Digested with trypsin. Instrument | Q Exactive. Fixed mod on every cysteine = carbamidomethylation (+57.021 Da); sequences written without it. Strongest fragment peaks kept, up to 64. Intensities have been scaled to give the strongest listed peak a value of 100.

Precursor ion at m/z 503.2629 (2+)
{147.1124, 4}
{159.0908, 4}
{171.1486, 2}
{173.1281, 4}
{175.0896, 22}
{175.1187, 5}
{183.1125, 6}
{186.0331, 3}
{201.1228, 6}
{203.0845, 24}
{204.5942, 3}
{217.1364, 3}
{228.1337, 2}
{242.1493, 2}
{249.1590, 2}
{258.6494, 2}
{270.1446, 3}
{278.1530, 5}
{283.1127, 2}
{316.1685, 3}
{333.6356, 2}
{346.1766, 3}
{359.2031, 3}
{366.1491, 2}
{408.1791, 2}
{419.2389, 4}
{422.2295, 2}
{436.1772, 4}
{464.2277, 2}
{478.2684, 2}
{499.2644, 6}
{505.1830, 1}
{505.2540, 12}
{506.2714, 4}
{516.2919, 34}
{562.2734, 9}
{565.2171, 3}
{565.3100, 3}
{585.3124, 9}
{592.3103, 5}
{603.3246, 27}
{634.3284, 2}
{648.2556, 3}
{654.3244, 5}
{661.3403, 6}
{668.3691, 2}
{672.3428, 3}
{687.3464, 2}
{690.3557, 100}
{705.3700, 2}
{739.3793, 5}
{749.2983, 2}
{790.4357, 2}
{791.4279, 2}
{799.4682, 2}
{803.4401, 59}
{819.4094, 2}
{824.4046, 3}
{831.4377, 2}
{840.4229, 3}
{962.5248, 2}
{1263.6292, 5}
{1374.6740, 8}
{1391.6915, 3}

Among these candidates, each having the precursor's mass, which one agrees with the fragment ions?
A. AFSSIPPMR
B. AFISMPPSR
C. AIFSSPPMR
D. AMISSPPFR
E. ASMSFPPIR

The peptide is AMISSPPFR (D).

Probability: 99%
Peak assignments:
173.13,IS-28 internal
175.09,a2
175.12,y1
183.11,IS-18 internal
201.12,IS internal
203.08,b2
258.65,y4(2+)
316.17,b3
419.24,y3
499.26,y4-17
516.29,y4
585.31,y5-18
603.32,y5
672.34,y6-18
690.36,y6
803.44,y7